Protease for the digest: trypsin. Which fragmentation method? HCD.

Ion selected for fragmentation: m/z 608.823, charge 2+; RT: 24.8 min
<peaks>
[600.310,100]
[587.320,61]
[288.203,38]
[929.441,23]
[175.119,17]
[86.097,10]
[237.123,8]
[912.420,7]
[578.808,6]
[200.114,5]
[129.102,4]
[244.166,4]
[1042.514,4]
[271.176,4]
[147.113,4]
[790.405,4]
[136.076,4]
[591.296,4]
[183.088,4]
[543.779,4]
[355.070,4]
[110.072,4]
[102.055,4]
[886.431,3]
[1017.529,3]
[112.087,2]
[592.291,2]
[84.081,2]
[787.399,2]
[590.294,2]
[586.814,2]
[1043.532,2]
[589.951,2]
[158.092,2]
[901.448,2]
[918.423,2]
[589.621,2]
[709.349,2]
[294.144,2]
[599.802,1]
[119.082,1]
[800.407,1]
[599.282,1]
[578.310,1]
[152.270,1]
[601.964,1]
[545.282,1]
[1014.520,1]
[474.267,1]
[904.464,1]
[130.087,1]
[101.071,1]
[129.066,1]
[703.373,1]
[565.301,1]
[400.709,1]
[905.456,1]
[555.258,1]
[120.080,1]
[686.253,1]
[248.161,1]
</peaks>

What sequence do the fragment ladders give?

The precursor has m/z 608.823 and charge 2+, which gives a neutral mass of 1215.631 Da.

y series from the C-terminal end, starting value H2O + H+ (19.018):
y1 175.119: +156.101 = R
y2 288.203: +113.084 = L/I
y? 474.267: +186.064 = a gap that could be W, or A + D, or E + G
y? 703.373: +229.106 = a gap that could be Q + T
y? 790.405: +87.032 = S
y? 1017.529: +227.124 = a gap that could be A + R, or L/I + N, or Q + V
Beyond the last y ion, up to the whole peptide (MH+): 199.11 = a gap that could be A + Q

The b ladder begins at 1.007 (a proton) and is read from the N-terminus:
b? 200.114: +199.107 = a gap that could be A + Q
b? 800.407: +600.293 = residues left unassigned
b? 929.441: +129.034 = E
Remainder from the last b ion to MH+ minus water: 269.19 = a gap that could be L/I + R

From b 800.407, y 474.267 and the neutral mass: 57.03 = G

What the steps support is (199.107 Da)(227.124 Da)S(229.106 Da)GELR; they leave the rest open. L stands for leucine or isoleucine, which have the same mass.

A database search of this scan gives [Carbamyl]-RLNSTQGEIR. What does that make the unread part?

The gap of 199.107 is [Carbamyl]-R, calculated 199.107.
The gap of 227.124 is LN, calculated 227.127.
The gap of 229.106 is TQ, calculated 229.106.
The peptide's calculated mass is 1215.632 Da.

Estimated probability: 0.99
Peak annotations: 86.10 immonium L/I, 101.07 immonium Q, 102.06 immonium E, 112.09 immonium R-NH3, 158.09 y1-NH3, 175.12 y1, 200.11 b1, 271.18 y2-NH3, 288.20 y2, 400.71 b7²⁺, 474.27 y4, 600.31 precursor-NH3²⁺, 703.37 y6, 790.41 y7, 800.41 b7, 886.43 y8-H2O, 901.45 a8, 912.42 b8-NH3, 929.44 b8, 1017.53 y9